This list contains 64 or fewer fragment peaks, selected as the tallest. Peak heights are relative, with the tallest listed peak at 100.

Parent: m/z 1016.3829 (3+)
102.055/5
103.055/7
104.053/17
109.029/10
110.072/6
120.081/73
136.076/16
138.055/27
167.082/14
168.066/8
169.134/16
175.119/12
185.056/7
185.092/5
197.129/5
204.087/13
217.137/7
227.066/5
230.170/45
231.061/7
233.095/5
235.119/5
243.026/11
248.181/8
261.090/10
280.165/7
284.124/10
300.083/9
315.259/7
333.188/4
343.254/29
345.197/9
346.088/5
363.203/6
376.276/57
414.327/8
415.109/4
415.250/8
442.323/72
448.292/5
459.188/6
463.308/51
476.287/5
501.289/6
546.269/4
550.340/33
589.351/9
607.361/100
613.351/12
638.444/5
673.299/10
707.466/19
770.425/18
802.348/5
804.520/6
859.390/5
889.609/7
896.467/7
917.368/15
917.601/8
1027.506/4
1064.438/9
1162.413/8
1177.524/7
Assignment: [TMT6plex]-DSGS[Phospho]DEDFLMEDDDDS[Phospho]DYGSSK[TMT6plex]
Assignment confidence: 65%
Also possible: [TMT6plex]-DS[Phospho]GSDEDFLMEDDDDS[Phospho]DYGSSK[TMT6plex] [30%]
The site of the modification is ambiguous.
Source protein: Nuclear ubiquitous casein and cyclin-dependent kinase substrate 1 (NUCKS1, Q9H1E3)
Protein's organism: Homo sapiens
Observed mass: 3046.127 Da
Fragment annotation (best match): 607.361 is y4; 120.081 is F immonium; 376.276 is y1; 463.308 is y2; 230.170 is intact tag; 550.340 is y3; 770.425 is y5; 104.053 is M immonium; 136.076 is Y immonium; 917.368 is b7-98; 673.299 is b5-98; 261.090 is int(ME); 1064.438 is b8-98; 345.197 is b1; 589.351 is y4-18; 1162.413 is b8; 231.061 is int(DD); 1177.524 is b9-98; 102.055 is E immonium; 233.095 is int(ME-28); 802.348 is b6-98; 346.088 is int(DDD)

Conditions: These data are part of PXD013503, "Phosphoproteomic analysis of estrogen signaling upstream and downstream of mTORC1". The sample under study is from Homo sapiens. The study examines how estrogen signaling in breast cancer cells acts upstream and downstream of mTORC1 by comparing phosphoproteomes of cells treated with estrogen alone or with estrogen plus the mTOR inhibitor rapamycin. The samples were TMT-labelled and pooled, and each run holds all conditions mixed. Recorded for this sample: strain: MCF-7; material: cells; mixed conditions: estrogen; estrogen plus rapamycin. MS instrument: Q Exactive.